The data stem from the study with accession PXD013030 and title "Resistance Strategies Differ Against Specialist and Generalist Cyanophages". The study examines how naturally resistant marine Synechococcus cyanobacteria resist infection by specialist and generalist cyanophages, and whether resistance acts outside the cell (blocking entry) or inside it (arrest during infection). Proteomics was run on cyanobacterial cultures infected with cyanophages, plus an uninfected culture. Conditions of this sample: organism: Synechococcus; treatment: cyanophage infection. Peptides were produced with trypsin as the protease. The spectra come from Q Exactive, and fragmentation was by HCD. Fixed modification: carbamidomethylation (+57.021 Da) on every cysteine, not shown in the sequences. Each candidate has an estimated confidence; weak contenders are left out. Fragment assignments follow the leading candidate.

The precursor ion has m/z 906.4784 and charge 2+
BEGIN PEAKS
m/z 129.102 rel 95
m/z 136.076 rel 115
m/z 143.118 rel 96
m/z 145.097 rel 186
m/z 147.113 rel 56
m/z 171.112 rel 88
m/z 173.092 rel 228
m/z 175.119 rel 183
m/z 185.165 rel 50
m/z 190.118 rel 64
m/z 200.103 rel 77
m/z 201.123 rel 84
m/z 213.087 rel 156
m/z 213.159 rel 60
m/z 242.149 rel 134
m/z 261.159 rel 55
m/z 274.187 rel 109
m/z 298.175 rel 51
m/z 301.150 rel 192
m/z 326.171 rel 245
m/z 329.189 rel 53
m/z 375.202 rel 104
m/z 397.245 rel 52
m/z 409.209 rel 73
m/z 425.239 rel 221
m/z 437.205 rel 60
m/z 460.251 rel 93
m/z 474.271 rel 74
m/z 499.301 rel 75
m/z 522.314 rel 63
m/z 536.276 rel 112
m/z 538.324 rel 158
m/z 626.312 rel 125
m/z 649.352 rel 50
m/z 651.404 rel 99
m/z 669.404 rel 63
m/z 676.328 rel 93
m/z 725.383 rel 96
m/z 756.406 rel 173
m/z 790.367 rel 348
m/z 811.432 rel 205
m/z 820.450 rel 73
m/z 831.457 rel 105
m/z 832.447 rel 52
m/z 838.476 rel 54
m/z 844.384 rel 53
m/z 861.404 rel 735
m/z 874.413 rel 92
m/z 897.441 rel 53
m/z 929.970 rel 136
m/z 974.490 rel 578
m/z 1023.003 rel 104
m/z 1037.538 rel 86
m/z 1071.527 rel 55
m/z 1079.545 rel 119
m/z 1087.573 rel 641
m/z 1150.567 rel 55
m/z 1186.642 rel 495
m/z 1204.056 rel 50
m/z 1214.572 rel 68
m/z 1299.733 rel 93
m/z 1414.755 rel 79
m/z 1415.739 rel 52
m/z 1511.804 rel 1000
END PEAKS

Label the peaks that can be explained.
y1 +R 175.12, y2 +V 274.19, y4 +GE 460.25, y6 +SE 676.33, y7 +N 790.37, y8 +A 861.40, y9 +L 974.49, y10 +L 1087.57, y11 +V 1186.64, y12 +I 1299.73, y13 +D 1414.76, y14 +P 1511.80, y14²⁺ 756.41, b2 +TA 173.09, b3 +Q 301.15, b6 +PDI 626.31, b7 +V 725.38, y8-NH3 844.38, y15-H2O²⁺ 811.43, a2 145.10, int(IV-CO) 185.17, int(AQ) 200.10, int(PD) 213.09, int(IV) 213.16, int(PDI) 326.17, int(PDIV) 425.24, int(PDIVL) 538.32, int(PDIVLL) 651.40

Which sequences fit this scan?
TAQPDIVLLANSEGEVR (prob. 99%)

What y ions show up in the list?
y1, y2, y4, y6, y7, y8, y9, y10, y11, y12, y13 and y14.

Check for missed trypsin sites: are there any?
Zero.